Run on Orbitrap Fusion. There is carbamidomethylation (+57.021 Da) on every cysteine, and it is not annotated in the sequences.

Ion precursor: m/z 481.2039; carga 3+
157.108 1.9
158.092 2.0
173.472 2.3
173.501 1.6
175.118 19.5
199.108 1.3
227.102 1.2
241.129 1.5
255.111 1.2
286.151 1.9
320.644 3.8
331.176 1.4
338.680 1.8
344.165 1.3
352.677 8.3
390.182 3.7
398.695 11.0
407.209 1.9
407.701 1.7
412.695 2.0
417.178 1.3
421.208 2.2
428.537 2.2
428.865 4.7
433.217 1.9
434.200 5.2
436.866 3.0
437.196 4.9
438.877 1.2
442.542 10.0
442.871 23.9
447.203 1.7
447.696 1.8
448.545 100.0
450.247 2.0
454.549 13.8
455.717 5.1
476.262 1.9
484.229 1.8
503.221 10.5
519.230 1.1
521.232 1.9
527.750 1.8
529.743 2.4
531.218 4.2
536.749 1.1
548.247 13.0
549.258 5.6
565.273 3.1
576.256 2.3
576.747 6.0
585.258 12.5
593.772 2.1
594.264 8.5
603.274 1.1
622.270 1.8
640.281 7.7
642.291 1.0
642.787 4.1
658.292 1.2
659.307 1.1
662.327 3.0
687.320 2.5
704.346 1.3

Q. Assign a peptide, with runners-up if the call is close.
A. REFDRHS(ph)GSDR
Estimated confidence: confident

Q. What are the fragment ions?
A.
157.108,y1-H2O+
158.092,y1-NH3+
175.118,y1+
286.151,b2+
320.644,y6-H3PO4++
344.165,b5-NH3++
352.677,b5++
398.695,y7-H3PO4++
412.695,b6-NH3++
417.178,y4-NH3+
421.208,b6++
433.217,b3+
434.200,y4+
448.545,prec-H3PO4+++
455.717,b7-H3PO4++
484.229,b8-H3PO4++
503.221,y5-H3PO4+
527.750,b9-H3PO4++
529.743,y9-H3PO4++
531.218,b4-NH3+
548.247,b4+
549.258,b4+ M+1
585.258,b10-H3PO4++
594.264,y10-H3PO4++
640.281,y6-H3PO4+
687.320,b5-NH3+
704.346,b5+

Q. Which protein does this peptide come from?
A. SERPINE1 mRNA-binding protein 1 (SERBP1, Q8NC51), residues 191 to 201.